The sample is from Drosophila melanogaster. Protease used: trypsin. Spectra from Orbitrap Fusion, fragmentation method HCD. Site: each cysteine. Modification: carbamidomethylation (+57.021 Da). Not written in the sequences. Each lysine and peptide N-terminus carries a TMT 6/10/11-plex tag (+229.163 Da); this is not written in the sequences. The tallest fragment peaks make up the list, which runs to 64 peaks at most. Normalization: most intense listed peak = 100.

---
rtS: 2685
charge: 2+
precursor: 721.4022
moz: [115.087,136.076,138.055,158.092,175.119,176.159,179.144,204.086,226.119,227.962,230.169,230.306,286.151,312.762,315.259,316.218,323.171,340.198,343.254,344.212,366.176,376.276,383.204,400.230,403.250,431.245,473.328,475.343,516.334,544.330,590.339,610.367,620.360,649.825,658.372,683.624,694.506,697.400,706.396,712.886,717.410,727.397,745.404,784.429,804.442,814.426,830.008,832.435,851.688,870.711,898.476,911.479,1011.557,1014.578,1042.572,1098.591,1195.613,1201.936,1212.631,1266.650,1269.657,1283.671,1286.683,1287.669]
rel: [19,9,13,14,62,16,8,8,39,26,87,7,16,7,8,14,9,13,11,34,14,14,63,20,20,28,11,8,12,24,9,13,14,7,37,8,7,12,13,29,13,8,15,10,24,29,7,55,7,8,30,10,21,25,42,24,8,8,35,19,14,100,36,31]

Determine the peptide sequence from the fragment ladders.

Precursor m/z 721.4022, charge 2+, neutral mass 1440.790 Da.

y ladder, read from the C-terminal end, beginning with water plus a proton (19.018):
y1 175.119: +156.101 = R
y3 400.230: +225.111 = a gap that may be P + Q (this step gives no order)
y5 610.367: +210.137 = a gap that may be L/I + P (this step gives no order)
y6 697.400: +87.033 = S
y7 784.429: +87.029 = S
y8 898.476: +114.047 = N
y9 1011.557: +113.081 = L/I
y10 1098.591: +87.034 = S
The last y ion falls 343.21 short of MH+, which corresponds to N with the terminal +229.16

The b series is read from the N-terminus and starts from a proton (1.007):
b1 344.212: +343.205 = N with the terminal +229.16
b2 431.245: +87.033 = S
b3 544.330: +113.085 = L/I
b4 658.372: +114.042 = N
b5 745.404: +87.032 = S
b6 832.435: +87.031 = S
b8 1042.572: +210.137 = a gap that may be L/I + P (this step gives no order)
Mass difference, last b ion to MH+ minus H2O: 381.21 = residues not identified by this step

Result: NSLNSS(210.137 Da)(225.111 Da)R, incomplete where a mass is shown. L is written for L/I.

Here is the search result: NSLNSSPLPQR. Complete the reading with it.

210.137 Da is PL, whose residues add up to 210.137.
225.111 Da is PQ, whose residues add up to 225.111.
Whole peptide: calculated 1440.789 Da, measured 1440.790.

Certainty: 99%
Peak annotations: 175.119 y1+ | 400.230 y3+ | 610.367 y5+ | 697.400 y6+ | 784.429 y7+ | 898.476 y8+ | 1011.557 y9+ | 1098.591 y10+ | 344.212 b1+ | 431.245 b2+ | 544.330 b3+ | 658.372 b4+ | 745.404 b5+ | 832.435 b6+ | 1042.572 b8+ | 158.092 y1-NH3+ | 286.151 y2-NH3+ | 383.204 y3-NH3+ | 340.198 y6-H2O++ | 727.397 b5-H2O+ | 814.426 b6-H2O+ | 911.479 b7-H2O+ | 316.218 a1+ | 403.250 a2+ | 516.334 a3+ | 717.410 a5+ | 804.442 a6+ | 1014.578 a8+ | 712.886 p-NH3++ | 226.119 PQ internal | 230.169 whole tag